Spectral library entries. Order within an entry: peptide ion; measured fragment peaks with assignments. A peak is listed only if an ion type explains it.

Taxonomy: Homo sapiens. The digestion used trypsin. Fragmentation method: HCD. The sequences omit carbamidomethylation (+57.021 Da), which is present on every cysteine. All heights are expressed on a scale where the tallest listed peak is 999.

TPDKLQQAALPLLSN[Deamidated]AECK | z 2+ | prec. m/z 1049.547
129.102 137 y1-18
133.043 48 immonium C(cam)
171.113 112 a2
199.108 122 b2
211.144 48 internal LP
213.087 46 internal PD
244.129 71 internal DK
289.134 67 y2-18
307.143 446 y2
314.135 158 b3
341.182 266 internal PDK
411.259 51 internal PLLS
418.175 146 y3-18
436.187 136 y3
442.229 320 b4
507.222 646 y4
527.320 73 a5
537.302 207 b5-18
555.314 364 b5
582.327 90 b11^2
622.248 326 y5
665.360 41 b6-18
683.374 145 b6
691.274 51 y6-18
709.281 506 y6
811.431 93 b7
822.368 251 y7
882.469 121 b8
953.507 153 b9
1014.493 79 y9-18
1032.503 999 y9
1040.546 70 p-18^2
1066.589 378 b10
1145.584 207 y10
1216.628 233 y11
1276.729 69 b12
1287.661 236 y12
1397.721 47 y13-18
1415.727 112 y13
1526.757 79 y14-17
1543.788 68 y14
Probability: 0.99